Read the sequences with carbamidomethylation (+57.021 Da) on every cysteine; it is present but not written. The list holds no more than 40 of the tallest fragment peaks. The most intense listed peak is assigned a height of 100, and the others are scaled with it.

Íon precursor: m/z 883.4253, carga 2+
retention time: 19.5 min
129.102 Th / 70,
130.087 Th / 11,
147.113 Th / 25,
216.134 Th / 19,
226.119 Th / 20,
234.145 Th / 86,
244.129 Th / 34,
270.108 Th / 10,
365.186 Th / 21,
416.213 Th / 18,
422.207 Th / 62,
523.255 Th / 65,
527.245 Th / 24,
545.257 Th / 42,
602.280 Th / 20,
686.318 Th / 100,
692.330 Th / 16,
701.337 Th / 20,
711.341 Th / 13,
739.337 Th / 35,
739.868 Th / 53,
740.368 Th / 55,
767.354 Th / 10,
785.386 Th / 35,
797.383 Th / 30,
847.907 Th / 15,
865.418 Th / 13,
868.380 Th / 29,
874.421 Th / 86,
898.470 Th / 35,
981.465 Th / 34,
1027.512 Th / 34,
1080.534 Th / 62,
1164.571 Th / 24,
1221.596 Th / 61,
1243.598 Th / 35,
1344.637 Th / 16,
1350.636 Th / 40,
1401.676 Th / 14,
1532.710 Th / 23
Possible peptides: {"ATDKEGHELVYTGMSK": "99%"}
Modifications: none; Elemental formula: C75H120N20O27S; Theoretical neutral mass: 1764.8352 Da; Bonds covered: 15 of 15; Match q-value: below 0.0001; Protein's organism: Photorhabdus laumondii; Residues the ladder does not order: none
Marked peaks: [(147.113, "y1"), (234.145, "y2"), (365.186, "y3"), (422.207, "y4"), (523.255, "y5"), (686.318, "y6"), (785.386, "y7"), (898.470, "y8"), (1027.512, "y9"), (1164.571, "y10"), (1221.596, "y11"), (1350.636, "y12"), (739.868, "y13++"), (797.383, "y14++"), (847.907, "y15++"), (416.213, "b4"), (545.257, "b5"), (602.280, "b6"), (739.337, "b7"), (868.380, "b8"), (981.465, "b9"), (1080.534, "b10"), (1243.598, "b11"), (1344.637, "b12"), (1401.676, "b13"), (701.337, "b13++"), (1532.710, "b14"), (129.102, "y1-H2O"), (130.087, "y1-NH3"), (216.134, "y2-H2O"), (270.108, "b3-H2O"), (527.245, "b5-H2O"), (692.330, "b13-H2O++"), (711.341, "a7"), (874.421, "precursor-H2O++"), (244.129, "int(DK)"), (740.368, "y13++ 13C")]

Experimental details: Sample origin: Photorhabdus laumondii. Digestion of the proteins employed trypsin. The spectra were recorded on Q Exactive.